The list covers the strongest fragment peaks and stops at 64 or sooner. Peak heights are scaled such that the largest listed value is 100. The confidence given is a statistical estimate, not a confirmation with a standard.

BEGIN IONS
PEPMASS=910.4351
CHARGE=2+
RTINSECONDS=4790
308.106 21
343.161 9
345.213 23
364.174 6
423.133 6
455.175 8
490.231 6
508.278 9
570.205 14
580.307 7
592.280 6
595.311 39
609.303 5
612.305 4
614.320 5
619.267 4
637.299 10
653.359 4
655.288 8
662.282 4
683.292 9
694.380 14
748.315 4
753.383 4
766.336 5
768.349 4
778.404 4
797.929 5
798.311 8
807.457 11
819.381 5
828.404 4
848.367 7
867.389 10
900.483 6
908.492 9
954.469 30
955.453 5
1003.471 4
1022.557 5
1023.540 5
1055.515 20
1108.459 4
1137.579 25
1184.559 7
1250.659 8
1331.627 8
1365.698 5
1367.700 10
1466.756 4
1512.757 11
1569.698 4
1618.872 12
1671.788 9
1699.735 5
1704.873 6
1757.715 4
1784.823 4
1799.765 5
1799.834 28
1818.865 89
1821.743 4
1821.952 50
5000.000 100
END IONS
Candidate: FC[+57.0215]FDLDNTLVSYPTK 99%
Mods: carbamidomethylation on C2
Calculated monoisotopic mass: 1818.8498 Da
Mass error: +3.2 ppm
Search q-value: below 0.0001
Observed mass: 1818.856 Da
Residues the ladder does not order: F1-C2, P13-K15
Peak labels: 308.106 (b2) | 345.213 (y3) | 423.133 (internal C[+57.0215]FD) | 455.175 (b3) | 508.278 (y4) | 570.205 (b4) | 595.311 (y5) | 655.288 (a5) | 683.292 (b5) | 694.380 (y6) | 798.311 (b6) | 807.457 (y7) | 908.492 (y8) | 1022.557 (y9) | 1108.459 (b9-H2O) | 1137.579 (y10) | 1250.659 (y11) | 1365.698 (y12) | 1512.757 (y13)
Likely also present: NLDFFETPNYEYLR (2+, m/z 910.93): 343.161 (b3) | 490.231 (b4) | 580.307 (y4) | 637.299 (b5) | 766.336 (b6) | 867.389 (b7) | 954.469 (y7) | 1055.515 (y8) | 1184.559 (y9) | 1331.627 (y10)

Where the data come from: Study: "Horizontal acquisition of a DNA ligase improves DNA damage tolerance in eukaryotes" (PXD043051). Taxon: Adineta vaga. Enzyme: trypsin. The peptides were measured on timsTOF Pro.